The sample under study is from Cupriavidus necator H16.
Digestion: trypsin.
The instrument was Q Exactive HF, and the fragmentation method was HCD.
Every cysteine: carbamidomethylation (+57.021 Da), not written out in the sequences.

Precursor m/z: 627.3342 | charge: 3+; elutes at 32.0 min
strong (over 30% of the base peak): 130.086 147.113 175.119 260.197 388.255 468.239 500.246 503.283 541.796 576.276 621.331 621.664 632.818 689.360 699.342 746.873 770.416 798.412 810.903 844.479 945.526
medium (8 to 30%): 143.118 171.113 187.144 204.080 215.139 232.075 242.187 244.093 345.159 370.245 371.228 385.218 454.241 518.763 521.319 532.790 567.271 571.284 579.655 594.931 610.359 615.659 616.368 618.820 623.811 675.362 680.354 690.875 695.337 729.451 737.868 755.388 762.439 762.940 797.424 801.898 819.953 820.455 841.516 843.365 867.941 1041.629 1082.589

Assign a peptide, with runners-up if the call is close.
REVN(+0.98)AQVHTDLLN(+0.98)QLK
Certainty: 99%

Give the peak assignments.
  147.113 y1
  260.197 y2
  388.255 y3
  503.283 y4
  616.368 y5
  729.451 y6
  844.479 y7
  945.526 y8
  1082.589 y9
  541.796 y9++
  690.875 y12++
  385.218 b3
  500.246 b4
  571.284 b5
  699.342 b6
  798.412 b7
  468.239 b8++
  518.763 b9++
  576.276 b10++
  632.818 b11++
  689.360 b12++
  746.873 b13++
  810.903 b14++
  130.086 y1-NH3
  242.187 y2-H2O
  370.245 y3-H2O
  371.228 y3-NH3
  532.790 y9-H2O++
  567.271 b10-H2O++
  623.811 b11-H2O++
  680.354 b12-H2O++
  737.868 b13-H2O++
  801.898 b14-H2O++
  770.416 a7
  621.331 parent-H2O+++
  621.664 parent-NH3+++
  244.093 internal-N(+0.98)Q